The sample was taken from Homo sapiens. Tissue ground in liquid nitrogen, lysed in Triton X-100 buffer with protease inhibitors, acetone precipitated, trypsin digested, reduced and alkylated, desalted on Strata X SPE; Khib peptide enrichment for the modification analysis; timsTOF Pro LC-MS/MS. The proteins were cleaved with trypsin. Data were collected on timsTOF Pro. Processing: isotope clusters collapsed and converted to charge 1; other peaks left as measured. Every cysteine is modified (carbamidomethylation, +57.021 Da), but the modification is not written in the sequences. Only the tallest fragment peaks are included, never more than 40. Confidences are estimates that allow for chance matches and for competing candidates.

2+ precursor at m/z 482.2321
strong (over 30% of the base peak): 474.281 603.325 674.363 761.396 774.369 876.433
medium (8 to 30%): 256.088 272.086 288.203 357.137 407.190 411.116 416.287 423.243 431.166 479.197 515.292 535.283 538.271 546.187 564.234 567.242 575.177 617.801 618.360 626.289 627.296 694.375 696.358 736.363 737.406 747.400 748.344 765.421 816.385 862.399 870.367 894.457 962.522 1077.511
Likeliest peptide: SDSAEWIR
Assignment confidence: confident
Modifications: none; Chemical formula: C41H62N12O15; Precursor error: +4.0 ppm; Share of listed intensity explained: 44%; Backbone bonds with an ion: 6 of 7; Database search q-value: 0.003; Source protein: Extracellular superoxide dismutase [Cu-Zn] (SOD3, P08294); Protein's organism: Homo sapiens; Specificity: one end was not made by the enzyme
Identified fragments: 761.396 is y(6), 603.325 is y(4), 674.363 is y(5), 474.281 is y(3), 876.433 is y(7), 288.203 is y(2), 272.086 is b(3)-H2O